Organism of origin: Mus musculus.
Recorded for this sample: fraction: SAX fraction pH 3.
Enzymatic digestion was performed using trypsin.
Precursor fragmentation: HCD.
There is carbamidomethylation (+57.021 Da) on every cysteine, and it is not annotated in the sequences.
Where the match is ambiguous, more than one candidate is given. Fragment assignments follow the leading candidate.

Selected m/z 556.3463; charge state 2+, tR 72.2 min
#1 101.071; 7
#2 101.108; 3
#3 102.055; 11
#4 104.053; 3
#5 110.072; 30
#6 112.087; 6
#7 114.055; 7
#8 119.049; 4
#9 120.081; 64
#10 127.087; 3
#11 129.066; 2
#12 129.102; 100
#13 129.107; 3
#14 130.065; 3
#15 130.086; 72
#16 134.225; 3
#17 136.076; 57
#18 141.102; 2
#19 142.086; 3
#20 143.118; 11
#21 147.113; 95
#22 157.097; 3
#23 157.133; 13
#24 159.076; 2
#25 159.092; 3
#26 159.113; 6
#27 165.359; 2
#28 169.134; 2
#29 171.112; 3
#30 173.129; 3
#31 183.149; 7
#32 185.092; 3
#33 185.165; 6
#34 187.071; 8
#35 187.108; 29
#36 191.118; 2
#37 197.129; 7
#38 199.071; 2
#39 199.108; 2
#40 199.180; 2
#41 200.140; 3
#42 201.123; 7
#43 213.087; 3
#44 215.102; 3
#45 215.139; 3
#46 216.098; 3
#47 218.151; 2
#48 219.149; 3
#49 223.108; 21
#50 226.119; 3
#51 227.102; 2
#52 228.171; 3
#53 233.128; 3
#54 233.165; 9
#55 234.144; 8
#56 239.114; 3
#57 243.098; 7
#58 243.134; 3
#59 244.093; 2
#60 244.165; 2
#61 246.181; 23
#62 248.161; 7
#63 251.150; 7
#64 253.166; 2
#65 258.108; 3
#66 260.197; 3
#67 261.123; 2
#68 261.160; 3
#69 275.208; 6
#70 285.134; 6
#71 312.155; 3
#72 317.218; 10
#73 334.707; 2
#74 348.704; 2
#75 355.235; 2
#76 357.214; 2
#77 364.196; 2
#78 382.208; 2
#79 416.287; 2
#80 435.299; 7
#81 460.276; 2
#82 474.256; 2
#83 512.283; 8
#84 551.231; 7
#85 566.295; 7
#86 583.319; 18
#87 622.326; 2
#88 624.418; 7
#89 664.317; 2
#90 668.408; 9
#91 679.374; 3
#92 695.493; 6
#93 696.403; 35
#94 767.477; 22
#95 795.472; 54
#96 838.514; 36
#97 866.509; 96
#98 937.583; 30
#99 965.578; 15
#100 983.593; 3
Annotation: y1 147.113; y2 246.181; y3 317.218; y4 416.287; y8++ 435.299; b1 114.055; b2 243.098; b4 512.283; b5 583.319; b6 696.403; b6++ 348.704; b7 795.472; b8 866.509; b9 965.578; y1-H2O 129.102; y1-NH3 130.086; y2-H2O 228.171; b5-NH3 566.295; b6-NH3 679.374; a2 215.102; a6 668.408; a7 767.477; a8 838.514; a9 937.583; internal VA-CO 143.118; internal VA 171.112; internal EL-CO 215.139; internal EL 243.134; internal ALVA 355.235; imm K 101.108; imm E 102.055; imm R-NH3 112.087
Best match: (ac)-AELRALVAVK - 99%
Formula: C50H90N14O14 | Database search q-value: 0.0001 | Precursor neutral mass: 1110.678 Da | Order taken from the database: L3-R4